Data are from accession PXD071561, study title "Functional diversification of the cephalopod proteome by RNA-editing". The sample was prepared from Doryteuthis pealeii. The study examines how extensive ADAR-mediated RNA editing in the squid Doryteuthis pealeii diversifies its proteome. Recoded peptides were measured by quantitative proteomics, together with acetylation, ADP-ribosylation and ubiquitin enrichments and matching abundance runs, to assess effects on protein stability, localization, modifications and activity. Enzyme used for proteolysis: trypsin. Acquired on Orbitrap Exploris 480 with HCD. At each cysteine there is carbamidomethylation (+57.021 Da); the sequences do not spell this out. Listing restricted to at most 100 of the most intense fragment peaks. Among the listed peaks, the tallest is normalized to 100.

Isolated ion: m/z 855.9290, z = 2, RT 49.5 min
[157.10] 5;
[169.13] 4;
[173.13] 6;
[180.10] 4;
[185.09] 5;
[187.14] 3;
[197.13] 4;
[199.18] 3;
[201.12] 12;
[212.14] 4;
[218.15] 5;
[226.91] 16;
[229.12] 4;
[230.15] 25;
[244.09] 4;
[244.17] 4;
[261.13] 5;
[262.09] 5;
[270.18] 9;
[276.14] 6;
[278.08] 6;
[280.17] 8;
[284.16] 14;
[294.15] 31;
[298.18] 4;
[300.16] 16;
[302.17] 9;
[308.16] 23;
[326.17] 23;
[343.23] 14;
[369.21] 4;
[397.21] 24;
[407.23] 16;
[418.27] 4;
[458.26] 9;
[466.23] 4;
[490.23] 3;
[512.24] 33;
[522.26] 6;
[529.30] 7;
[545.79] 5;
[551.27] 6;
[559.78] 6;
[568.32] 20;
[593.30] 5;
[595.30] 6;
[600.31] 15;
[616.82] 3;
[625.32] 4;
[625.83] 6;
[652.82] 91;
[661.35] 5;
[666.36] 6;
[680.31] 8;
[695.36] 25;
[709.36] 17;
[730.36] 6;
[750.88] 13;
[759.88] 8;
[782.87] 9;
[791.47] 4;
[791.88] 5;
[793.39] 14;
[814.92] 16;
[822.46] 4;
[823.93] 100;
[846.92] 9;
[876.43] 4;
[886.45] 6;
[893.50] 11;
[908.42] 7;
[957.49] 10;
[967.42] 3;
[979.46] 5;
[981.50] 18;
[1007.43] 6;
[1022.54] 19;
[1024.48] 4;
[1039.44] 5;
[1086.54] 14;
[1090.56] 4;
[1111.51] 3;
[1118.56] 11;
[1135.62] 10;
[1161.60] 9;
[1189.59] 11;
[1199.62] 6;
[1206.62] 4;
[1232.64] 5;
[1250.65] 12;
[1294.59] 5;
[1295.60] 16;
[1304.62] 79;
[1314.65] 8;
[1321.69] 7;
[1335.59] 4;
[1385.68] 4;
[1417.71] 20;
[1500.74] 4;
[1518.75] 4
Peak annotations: y2 294.15, y3 407.23, y4 522.26, y5 593.30, y6 730.36, y7 886.45, y8 957.49, y9 1086.54, y10 1199.62, y10^2+ 600.31, y11 1314.65, y12 1385.68, b3 326.17, b4 397.21, b5 512.24, b6 625.32, b9 981.50, b10 1118.56, b10^2+ 559.78, b11 1189.59, b11^2+ 595.30, b12 1304.62, b12^2+ 652.82, b13 1417.71, b13^2+ 709.36, b14^2+ 782.87, y2-CH4SO 230.15, y2-H2O 276.14, y3-CH4SO 343.23, y4-CH4SO 458.26, y5-CH4SO 529.30, y6-CH4SO 666.36, y7-CH4SO 822.46, y8-CH4SO 893.50, y9-CH4SO 1022.54, y10-CH4SO 1135.62, y10-CH4SO^2+ 568.32, y11-CH4SO 1250.65, y12-CH4SO 1321.69, b3-H2O 308.16, b10-NH3^2+ 551.27, b14-CH4SO 1500.74, a2 185.09, a3 298.18, a4 369.21, a10 1090.56, a11 1161.60, precursor-CH4SO^2+ 823.93, precursor-H2O^2+ 846.92, internal DI-CO 201.12, internal DI 229.12, internal IM[+15.9949] 261.13, internal LAD 300.16
Putative IDs:
1. [-17.0265]-QTLADIEARHADIM[+15.9949]K - 99%
Modifications: cyclisation to pyroglutamate on the N-terminus and oxidation on M14
Chemical formula: C72H119N21O25S
Theoretical neutral mass: 1709.8407 Da
Precursor mass error: +1.6 ppm
Matched intensity: 73%
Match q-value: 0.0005
Protein: Syntaxin (O46345)
Neutral mass: 1709.843 Da